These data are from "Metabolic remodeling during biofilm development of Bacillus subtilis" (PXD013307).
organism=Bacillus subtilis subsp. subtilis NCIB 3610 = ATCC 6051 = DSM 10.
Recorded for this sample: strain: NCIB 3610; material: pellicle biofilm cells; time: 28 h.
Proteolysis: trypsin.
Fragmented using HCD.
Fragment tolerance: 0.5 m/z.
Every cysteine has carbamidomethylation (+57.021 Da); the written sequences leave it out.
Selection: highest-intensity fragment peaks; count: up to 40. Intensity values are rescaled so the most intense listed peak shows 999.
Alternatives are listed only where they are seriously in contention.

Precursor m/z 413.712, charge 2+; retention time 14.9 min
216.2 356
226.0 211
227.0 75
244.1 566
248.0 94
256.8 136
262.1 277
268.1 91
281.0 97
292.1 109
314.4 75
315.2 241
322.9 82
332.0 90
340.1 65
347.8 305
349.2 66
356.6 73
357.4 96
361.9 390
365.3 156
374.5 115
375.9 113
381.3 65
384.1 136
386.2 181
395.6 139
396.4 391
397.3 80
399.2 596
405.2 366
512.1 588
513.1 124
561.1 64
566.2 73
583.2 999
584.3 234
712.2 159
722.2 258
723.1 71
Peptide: NEALHSR, probability 99%
Modified residues: none; Formula: C33H55N13O12; Monoisotopic mass: 825.4093 Da; Intensity explained: 57%; Neutral mass: 825.409 Da; Residues the ladder does not order: S6-R7
Fragment annotation: y2 262.1 | y3 399.2 | y4 512.1 | y4(2+) 256.8 | y5 583.2 | y5(2+) 292.1 | y6 712.2 | y6(2+) 356.6 | b2 244.1 | b3 315.2 | y3-H2O 381.3 | y5-NH3 566.2 | b2-H2O 226.0 | a2 216.2 | y4 isotope 513.1 | y5 isotope 584.3